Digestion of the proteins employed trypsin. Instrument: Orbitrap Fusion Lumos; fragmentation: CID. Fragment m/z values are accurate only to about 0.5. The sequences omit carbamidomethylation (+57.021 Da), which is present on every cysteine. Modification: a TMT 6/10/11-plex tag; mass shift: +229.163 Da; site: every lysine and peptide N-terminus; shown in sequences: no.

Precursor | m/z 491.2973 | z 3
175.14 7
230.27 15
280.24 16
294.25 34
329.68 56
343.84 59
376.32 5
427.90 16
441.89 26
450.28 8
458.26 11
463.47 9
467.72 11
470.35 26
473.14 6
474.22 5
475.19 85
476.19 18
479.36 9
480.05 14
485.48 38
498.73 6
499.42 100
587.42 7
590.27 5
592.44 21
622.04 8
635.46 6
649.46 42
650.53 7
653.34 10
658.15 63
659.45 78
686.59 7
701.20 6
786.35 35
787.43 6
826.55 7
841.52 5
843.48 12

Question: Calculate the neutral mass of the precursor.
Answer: 1470.870 Da. Working: subtract the proton mass 1.00728 from the m/z, then multiply by 3.

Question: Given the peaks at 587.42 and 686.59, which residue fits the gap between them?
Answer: The peaks are 99.17 apart, matching valine (V) with residue mass 99.07.

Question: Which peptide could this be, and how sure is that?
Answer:
1. KVPVDWNR, very high

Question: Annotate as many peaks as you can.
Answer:
499.42  b5++
475.19  y3
343.84  b2++
649.46  b7++
485.48  prec-H2O+++
786.35  y6
294.25  b1++
441.89  b4++
592.44  b6++
476.19  y3 13C
458.26  y3-NH3
175.14  y1
587.42  b1
686.59  b2
787.43  y6 13C
590.27  y4

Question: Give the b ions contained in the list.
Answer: b1, b2, b4, b5, b6 and b7.

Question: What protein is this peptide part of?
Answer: Plastin-2 (LCP1, P13796), residues 434 to 441.

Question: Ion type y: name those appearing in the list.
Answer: y1, y3, y4 and y6.

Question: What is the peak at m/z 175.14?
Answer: The peak at m/z 175.14 is y1: the last residue (R), charge 1+.